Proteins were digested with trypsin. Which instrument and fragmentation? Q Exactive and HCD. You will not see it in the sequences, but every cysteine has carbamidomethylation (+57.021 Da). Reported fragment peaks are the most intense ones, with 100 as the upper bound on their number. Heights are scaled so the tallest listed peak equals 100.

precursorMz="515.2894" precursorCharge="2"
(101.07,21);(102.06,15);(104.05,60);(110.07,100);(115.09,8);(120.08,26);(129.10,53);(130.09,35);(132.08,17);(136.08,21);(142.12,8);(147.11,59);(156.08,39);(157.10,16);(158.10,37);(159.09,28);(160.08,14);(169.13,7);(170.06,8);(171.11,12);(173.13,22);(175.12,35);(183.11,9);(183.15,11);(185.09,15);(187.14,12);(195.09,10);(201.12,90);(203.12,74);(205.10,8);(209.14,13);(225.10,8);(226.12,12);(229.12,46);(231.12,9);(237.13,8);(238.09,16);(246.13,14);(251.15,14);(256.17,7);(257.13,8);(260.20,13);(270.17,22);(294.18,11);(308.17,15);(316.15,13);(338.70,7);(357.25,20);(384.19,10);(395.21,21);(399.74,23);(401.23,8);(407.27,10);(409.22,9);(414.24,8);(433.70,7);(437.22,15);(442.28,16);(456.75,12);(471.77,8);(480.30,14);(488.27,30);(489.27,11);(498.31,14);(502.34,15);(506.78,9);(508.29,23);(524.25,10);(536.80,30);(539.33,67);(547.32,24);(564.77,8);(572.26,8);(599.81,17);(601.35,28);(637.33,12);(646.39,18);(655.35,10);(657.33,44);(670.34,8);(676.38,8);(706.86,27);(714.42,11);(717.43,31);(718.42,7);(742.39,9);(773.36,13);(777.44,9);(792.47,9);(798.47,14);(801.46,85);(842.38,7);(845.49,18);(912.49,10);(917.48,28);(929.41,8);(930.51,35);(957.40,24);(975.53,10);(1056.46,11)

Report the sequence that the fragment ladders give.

Precursor neutral mass is 1028.564 Da (m/z 515.2894, charge state 2+).

Take water plus a proton (19.018) as the start and read the y series from the C-terminus:
y1 147.11: +128.09 = K
y2 294.18: +147.07 = F
y3 407.27: +113.09 = L/I
y5 601.35: +194.08 = possibly G + H (order not shown)
y6 714.42: +113.07 = L/I
y7 801.46: +87.04 = S
y8 930.51: +129.05 = E
The gap from the last y ion to the whole peptide (MH+) is 99.06, which corresponds to V

b ladder from the N-terminus, baseline proton = 1.007:
b2 229.12: +228.11 = possibly D + L/I, or E + V, or M + P (order not shown)
b3 316.15: +87.03 = S

The steps fix VESL{194.08}LFK, where a mass stands for residues that they leave open. L = Leu or Ile.

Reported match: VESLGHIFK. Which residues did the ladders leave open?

GH accounts for the 194.08 gap (calc. 194.080).
Total: 1028.565 Da calculated, 1028.564 Da from the precursor.

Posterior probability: 0.99
Ions assigned:
immonium H: 110.07
a2: 201.12
y7: 801.46
y1: 147.11
y1-H2O: 129.10
b2: 229.12
y8: 930.51
y1-NH3: 130.09
y5: 601.35
immonium F: 120.08
internal-SLGH: 395.21
immonium E: 102.06
internal-LGH: 308.17
b3: 316.15
y8-H2O++: 456.75
y2: 294.18
y6: 714.42
y3: 407.27
y8-H2O: 912.49
p-NH3++: 506.78
y7++: 401.23